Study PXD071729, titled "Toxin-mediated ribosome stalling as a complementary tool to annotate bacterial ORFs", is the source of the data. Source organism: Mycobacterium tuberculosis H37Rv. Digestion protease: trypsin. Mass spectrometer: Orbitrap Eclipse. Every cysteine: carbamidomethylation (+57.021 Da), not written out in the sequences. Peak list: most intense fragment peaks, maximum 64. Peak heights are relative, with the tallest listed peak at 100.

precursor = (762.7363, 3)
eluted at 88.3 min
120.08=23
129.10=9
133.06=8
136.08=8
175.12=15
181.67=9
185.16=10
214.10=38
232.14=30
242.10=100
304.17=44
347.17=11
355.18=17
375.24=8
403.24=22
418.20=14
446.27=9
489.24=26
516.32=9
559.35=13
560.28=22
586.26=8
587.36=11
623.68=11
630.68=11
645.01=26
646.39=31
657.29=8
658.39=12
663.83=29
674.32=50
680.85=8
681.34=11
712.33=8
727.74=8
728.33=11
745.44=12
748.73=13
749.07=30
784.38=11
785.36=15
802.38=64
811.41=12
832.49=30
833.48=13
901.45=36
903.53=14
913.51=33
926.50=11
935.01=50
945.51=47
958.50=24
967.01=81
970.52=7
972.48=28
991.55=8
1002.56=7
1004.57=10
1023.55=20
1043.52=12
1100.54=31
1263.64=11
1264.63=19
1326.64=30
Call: LVPVAGDSAGGVGSDTASVSLTGIR
Reliability: 90%
Alternatives: none
PTMs: none
Formula: C96H164N28O36
Precursor mass error: +0.3 ppm
Bond coverage: 8 of 24
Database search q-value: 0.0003
Taxon: Mycobacterium tuberculosis
Observed mass: 2285.187 Da
Stretches of unproven order: L1-V12, G13-D15, S18-V19, T22-I24
Fragment matches: 175.12 [y1] | 446.27 [y4] | 559.35 [y5] | 646.39 [y6] | 832.49 [y8] | 903.53 [y9] | 1004.57 [y10] | 1263.64 [y13] | 1023.55 [b12] | 1264.63 [b15-H2O] | 185.16 [a2]
Probable second peptide in the scan: GVFVLAATSNPEGAAVQNAAADGR (3+, m/z 762.72): 232.14 [y2] | 304.17 [b3] | 347.17 [y3] | 403.24 [b4] | 418.20 [y4] | 489.24 [y5] | 516.32 [b5] | 560.28 [y6] | 587.36 [b6] | 674.32 [y7] | 802.38 [y8] | 901.45 [y9] | 972.48 [y10] | 1043.52 [y11] | 1100.54 [y12] | 1326.64 [y14]